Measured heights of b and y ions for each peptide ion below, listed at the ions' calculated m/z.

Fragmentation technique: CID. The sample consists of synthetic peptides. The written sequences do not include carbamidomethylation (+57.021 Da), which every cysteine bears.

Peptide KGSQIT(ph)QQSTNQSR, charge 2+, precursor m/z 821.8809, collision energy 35
262.151 70 y2
273.156 30 b3
390.210 90 y3
401.214 50 b4
410.699 10 y7++
412.189 30 b7++
504.252 310 y4
514.298 230 b5
570.258 20 b10++
605.300 240 y5
621.777 10 y10++
685.807 40 y11++
691.309 90 b12++
692.332 779 y6
695.312 90 b6
729.323 310 y12++
734.825 30 b13++
757.833 270 y13++
948.449 999 y8
951.430 200 b8
1038.462 70 b9
1129.463 230 y9
1139.509 40 b10
1242.547 70 y10
1253.552 70 b11
1370.606 30 y11
1381.611 100 b12
1457.638 70 y12
1468.643 20 b13

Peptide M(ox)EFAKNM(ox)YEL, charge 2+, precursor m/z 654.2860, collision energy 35
261.145 20 y2
277.085 60 b2
424.208 170 y3
442.713 30 y7++
495.191 110 b4
516.247 20 y8++
524.217 80 b8++
571.243 40 y4
580.768 180 y9++
588.739 999 b9++
623.286 50 b5
685.286 30 y5
737.329 20 b6
813.381 100 y6
884.418 200 y7
1031.487 130 y8
1047.427 140 b8
1176.470 10 b9

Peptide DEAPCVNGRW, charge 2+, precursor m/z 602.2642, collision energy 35
205.097 10 y1
245.077 140 b2
316.114 110 b3
418.220 50 y3
444.711 999 y7++
480.229 360 y8++
500.219 30 b9++
532.263 120 y4
573.197 10 b5
631.331 50 y5
672.266 50 b6
786.309 20 b7
791.362 30 y6
888.414 360 y7
959.452 50 y8
999.431 40 b9